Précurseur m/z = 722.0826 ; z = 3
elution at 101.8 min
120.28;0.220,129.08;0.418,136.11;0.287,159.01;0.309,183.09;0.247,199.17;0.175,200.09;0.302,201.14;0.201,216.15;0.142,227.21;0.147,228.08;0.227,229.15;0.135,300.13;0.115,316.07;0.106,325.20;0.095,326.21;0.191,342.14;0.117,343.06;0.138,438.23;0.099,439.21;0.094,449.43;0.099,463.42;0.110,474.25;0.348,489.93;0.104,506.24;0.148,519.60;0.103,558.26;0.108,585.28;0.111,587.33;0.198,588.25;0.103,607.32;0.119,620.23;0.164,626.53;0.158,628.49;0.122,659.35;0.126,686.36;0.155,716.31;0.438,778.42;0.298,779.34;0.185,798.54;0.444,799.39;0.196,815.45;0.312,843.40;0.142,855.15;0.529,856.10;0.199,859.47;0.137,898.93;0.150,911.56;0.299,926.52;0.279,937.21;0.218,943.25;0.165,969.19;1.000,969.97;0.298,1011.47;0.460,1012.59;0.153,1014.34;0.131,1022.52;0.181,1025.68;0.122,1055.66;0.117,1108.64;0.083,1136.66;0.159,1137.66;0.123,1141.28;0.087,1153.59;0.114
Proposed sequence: QVDILGK(ac)FPLPVEVIPMAR - tentative
Observed mass: 2163.226 Da
Marked peaks:
a2	200.09
b2	228.08
b3-H2O	325.20
b4-H2O	438.23
y4	474.25
y9(2+)	506.24
y5	587.33
y5 M+1	588.25
y6	686.36
precursor-H2O(3+)	716.31
b7-H2O	778.42
b7-H2O M+1	779.34
y14(2+)	798.54
y7	815.45
y15(2+)	855.15
y16(2+)	911.56
b8-NH3	926.52
y17(2+)	969.19
y9	1011.47
y9 M+1	1012.59
b9-H2O	1022.52
b10	1153.59

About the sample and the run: Enzyme used for proteolysis: trypsin. Instrument: Orbitrap Fusion; fragmentation: HCD. Fragment masses are of low resolution, good to about 0.5 m/z.